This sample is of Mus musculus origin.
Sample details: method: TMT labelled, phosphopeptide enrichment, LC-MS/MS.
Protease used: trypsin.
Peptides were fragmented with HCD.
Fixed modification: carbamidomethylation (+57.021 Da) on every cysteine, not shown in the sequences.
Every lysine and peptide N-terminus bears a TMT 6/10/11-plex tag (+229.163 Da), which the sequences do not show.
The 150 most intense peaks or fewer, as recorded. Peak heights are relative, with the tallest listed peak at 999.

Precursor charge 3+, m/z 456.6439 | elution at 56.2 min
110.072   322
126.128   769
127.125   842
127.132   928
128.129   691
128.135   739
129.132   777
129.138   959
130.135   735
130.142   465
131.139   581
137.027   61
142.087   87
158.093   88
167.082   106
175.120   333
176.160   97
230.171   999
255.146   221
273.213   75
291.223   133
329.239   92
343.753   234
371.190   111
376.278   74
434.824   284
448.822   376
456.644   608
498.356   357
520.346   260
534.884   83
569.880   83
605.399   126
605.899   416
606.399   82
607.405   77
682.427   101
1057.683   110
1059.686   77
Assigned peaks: 175.120: y1 +R | 682.427: y6 | 520.346: y7++ +K | 329.239: b1 +V | 343.753: b2++ +K | 448.822: b4++ +PI | 498.356: b5++ +V | 158.093: y1-NH3 | 255.146: y2-NH3 | 456.644: prec+++ | 230.171: whole tag | 126.128: reporter ion | 127.125: reporter ion | 127.132: reporter ion | 128.129: reporter ion | 128.135: reporter ion | 129.132: reporter ion | 129.138: reporter ion | 130.135: reporter ion | 130.142: reporter ion | 131.139: reporter ion
Candidate: VKPIVTPR
Probability correct: 99%
Formula: C58[13C]8H116N14[15N]2O14
Monoisotopic mass: 1366.9066 Da
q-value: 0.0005
Protein: Guanine deaminase (Gda, Q9R111)
Residues: 206-213
Protein's organism: Mus musculus
Neutral mass: 1366.910 Da
Residues whose order the peaks leave open: P3-I4, T6-P7